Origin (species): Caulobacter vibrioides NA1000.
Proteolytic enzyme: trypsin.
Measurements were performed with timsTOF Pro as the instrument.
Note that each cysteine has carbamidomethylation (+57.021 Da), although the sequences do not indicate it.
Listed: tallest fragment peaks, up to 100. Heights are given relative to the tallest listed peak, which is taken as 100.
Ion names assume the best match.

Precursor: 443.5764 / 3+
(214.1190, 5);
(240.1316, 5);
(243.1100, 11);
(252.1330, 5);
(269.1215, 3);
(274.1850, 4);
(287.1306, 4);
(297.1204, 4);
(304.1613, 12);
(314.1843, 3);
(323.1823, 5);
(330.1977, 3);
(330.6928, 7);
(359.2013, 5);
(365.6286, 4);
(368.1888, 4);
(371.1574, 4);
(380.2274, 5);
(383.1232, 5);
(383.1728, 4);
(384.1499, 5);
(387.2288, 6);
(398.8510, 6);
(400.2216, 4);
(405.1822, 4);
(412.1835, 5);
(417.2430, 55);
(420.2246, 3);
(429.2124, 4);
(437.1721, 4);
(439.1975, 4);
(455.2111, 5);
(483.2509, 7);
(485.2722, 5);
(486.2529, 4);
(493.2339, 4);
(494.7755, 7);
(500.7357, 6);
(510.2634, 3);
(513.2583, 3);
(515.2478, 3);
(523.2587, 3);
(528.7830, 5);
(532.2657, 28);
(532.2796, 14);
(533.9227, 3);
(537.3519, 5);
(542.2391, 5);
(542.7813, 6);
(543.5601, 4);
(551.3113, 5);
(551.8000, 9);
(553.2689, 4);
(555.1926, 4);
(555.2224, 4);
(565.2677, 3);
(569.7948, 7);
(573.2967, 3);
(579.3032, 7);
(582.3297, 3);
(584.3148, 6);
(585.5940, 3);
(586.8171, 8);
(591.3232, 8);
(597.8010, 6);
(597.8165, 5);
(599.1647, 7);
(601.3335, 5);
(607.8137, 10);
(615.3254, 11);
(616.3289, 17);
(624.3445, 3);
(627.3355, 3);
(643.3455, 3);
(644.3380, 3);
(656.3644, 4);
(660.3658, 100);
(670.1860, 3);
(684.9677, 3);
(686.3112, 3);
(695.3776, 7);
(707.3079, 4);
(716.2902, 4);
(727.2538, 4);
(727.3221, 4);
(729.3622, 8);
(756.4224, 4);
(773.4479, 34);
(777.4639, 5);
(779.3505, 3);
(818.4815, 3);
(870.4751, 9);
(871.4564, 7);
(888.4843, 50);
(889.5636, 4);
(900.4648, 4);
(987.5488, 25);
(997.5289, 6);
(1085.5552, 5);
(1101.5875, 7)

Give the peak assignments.
304.1613 (y2+); 417.2430 (y3+); 532.2657 (y4+); 660.3658 (y5+); 330.6928 (y5++); 773.4479 (y6+); 387.2288 (y6++); 888.4843 (y7+); 987.5488 (y8+); 1101.5875 (y9+); 586.8171 (y10++); 615.3254 (y11++); 287.1306 (y2-NH3+); 400.2216 (y3-NH3+); 515.2478 (y4-NH3+); 643.3455 (y5-NH3+); 756.4224 (y6-NH3+); 870.4751 (y7-H2O+); 871.4564 (y7-NH3+); 485.2722 (y8-H2O++); 542.7813 (y9-NH3++); 214.1190 (int NV); 243.1100 (int GAN); 486.2529 (int KDLE)

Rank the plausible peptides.
VGANVDIKDLER (99%)